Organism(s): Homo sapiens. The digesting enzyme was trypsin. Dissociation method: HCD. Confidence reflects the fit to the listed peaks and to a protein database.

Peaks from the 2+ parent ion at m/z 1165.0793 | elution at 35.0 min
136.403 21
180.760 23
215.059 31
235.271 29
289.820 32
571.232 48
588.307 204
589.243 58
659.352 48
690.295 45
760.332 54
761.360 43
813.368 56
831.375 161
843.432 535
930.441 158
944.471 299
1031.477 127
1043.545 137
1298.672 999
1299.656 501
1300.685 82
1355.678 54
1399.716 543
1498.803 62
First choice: EIVSSEDAVTPSAVTPSAPSASAR - 90%
Formula: C97H161N27O39
Monoisotopic mass: 2328.1445 Da
Precursor mass error: -0.2 ppm
Share of listed intensity explained: 78%
Protein: E3 ubiquitin-protein ligase HERC2 (HERC2, O95714)
Position in protein: 3471-3494
Organism: Homo sapiens
Neutral mass: 2328.144 Da
Annotated peaks: {"588.307": "y6", "659.352": "y7", "760.332": "b7", "813.368": "b8-H2O", "831.375": "b8", "843.432": "y9", "930.441": "b9", "944.471": "y10", "1031.477": "b10", "1043.545": "y11", "1298.672": "y14", "1399.716": "y15", "1498.803": "y16"}